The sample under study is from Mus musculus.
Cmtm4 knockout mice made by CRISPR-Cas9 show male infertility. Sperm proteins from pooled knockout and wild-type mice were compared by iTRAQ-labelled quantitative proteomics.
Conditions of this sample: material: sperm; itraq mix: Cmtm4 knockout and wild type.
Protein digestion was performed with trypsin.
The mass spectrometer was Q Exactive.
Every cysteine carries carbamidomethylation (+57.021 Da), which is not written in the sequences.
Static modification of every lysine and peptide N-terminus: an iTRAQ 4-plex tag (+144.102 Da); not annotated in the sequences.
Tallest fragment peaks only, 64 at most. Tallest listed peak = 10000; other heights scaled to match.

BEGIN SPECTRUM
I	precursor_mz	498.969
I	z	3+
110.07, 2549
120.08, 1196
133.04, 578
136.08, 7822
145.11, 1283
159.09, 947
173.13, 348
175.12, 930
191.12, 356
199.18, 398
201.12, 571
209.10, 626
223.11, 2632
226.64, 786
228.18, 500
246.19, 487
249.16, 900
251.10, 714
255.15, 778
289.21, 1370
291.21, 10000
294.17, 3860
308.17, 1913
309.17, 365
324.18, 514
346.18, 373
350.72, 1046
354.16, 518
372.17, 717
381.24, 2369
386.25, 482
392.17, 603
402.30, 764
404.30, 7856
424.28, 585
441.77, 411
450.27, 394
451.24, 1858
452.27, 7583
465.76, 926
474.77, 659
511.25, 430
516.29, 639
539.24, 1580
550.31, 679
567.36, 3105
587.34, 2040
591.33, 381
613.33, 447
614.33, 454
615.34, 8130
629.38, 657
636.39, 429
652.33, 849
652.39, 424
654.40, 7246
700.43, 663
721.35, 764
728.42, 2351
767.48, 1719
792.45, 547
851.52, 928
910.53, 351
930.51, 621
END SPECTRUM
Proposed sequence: VHAYIISYLK, firm, 99%
Formula: C67[13C]6H115N15[15N]2O16
Explained intensity: 71%
Precursor neutral mass: 1493.885 Da
Stretches of unproven order: V1-H2
Fragment assignments: 291.21 (y1), 404.30 (y2), 567.36 (y3), 654.40 (y4), 767.48 (y5), 381.24 (b2), 191.12 (b2²⁺), 452.27 (b3), 226.64 (b3²⁺), 615.34 (b4), 308.17 (b4²⁺), 728.42 (b5), 636.39 (y4-H2O), 910.53 (b7-H2O), 424.28 (a3), 587.34 (a4), 700.43 (a5), 173.13 (int. IS-CO), 201.12 (int. IS), 209.10 (int. HA), 223.11 (int. SY-CO), 251.10 (int. SY), 372.17 (int. HAY), 110.07 (imm(H)), 136.08 (imm(Y)), 145.11 (tag ion)